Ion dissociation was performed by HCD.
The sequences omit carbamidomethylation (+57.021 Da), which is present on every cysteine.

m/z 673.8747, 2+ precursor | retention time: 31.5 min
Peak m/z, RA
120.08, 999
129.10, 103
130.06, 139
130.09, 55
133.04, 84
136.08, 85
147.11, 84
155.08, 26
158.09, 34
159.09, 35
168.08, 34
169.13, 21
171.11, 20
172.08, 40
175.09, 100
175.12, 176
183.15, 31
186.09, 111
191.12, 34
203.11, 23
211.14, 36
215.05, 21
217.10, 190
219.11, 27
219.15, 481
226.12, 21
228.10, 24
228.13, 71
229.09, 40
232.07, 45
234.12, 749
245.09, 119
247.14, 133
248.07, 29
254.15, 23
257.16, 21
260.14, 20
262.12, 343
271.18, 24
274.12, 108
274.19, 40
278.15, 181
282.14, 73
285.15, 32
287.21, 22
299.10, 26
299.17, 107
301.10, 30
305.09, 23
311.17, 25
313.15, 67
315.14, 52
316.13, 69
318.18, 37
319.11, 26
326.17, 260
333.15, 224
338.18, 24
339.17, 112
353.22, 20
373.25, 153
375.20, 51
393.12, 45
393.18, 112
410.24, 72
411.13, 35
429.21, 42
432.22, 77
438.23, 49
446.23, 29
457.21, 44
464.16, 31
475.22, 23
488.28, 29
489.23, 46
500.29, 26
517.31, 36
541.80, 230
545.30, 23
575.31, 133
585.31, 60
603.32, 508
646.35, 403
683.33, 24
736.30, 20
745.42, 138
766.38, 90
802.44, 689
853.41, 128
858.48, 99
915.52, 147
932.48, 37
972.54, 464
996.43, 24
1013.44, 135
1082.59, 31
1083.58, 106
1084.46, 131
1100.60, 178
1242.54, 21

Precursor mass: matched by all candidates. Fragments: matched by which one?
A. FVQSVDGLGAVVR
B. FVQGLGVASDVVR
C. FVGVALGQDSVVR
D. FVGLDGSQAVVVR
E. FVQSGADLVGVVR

B, FVQGLGVASDVVR.

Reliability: 0.99
Assigned peaks:
175.12 → y1
274.19 → y2
373.25 → y3
488.28 → y4
575.31 → y5
646.35 → y6
745.42 → y7
802.44 → y8
915.52 → y9
972.54 → y10
1100.60 → y11
247.14 → b2
375.20 → b3
432.22 → b4
545.30 → b5
158.09 → y1-NH3
257.16 → y2-NH3
1082.59 → y11-H2O
1083.58 → y11-NH3
541.80 → y11-H2O++
585.31 → b6-NH3
219.15 → a2
517.31 → a5
171.11 → GL internal
186.09 → QG internal
228.13 → VQ internal
285.15 → VQG internal
299.17 → QGL internal
120.08 → immonium F